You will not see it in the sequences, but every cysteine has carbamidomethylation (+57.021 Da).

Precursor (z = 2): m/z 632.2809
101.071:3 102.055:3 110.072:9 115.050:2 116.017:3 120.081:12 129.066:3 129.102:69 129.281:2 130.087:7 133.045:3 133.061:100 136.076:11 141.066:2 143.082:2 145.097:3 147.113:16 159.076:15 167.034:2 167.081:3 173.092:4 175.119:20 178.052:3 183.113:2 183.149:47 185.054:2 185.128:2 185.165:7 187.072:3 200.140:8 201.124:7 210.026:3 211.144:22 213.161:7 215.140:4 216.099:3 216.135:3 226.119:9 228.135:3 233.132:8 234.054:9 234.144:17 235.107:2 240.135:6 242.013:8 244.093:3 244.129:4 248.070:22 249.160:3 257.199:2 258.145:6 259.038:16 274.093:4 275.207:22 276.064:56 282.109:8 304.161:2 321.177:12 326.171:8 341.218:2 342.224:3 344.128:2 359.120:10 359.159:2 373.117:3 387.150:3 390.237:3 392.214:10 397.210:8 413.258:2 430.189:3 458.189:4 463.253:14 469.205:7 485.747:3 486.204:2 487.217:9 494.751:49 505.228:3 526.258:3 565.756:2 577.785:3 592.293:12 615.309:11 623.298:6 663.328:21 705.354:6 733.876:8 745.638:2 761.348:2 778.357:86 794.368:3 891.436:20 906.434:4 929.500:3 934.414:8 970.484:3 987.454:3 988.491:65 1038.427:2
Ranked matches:
- DCPLN(deam)AEAASSK, probability 0.99
Backbone bonds with an ion: 10 of 11
Organism: Homo sapiens
Observed mass: 1262.547 Da
Residues whose order the peaks leave open: D1-C2
Matched peaks: imm. E at 102.055; y1-H2O at 129.102; y1-NH3 at 130.087; imm. C(cam) at 133.045; y1 at 147.113; y2-H2O at 216.135; y2 at 234.144; a2 at 248.070; b2 at 276.064; y3 at 321.177; PLN(deam) internal at 326.171; b3 at 373.117; N(deam)AEA internal at 387.150; y4 at 392.214; PLN(deam)A internal at 397.210; y5 at 463.253; y10-H2O++ at 485.747; b4 at 486.204; y10++ at 494.751; y11-H2O++ at 565.756; y6 at 592.293; y7 at 663.328; y8 at 778.357; y9 at 891.436; y10-H2O at 970.484; y10 at 988.491

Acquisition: This sample is of Homo sapiens origin. Cleavage enzyme: trypsin. Fragment ions were generated by HCD.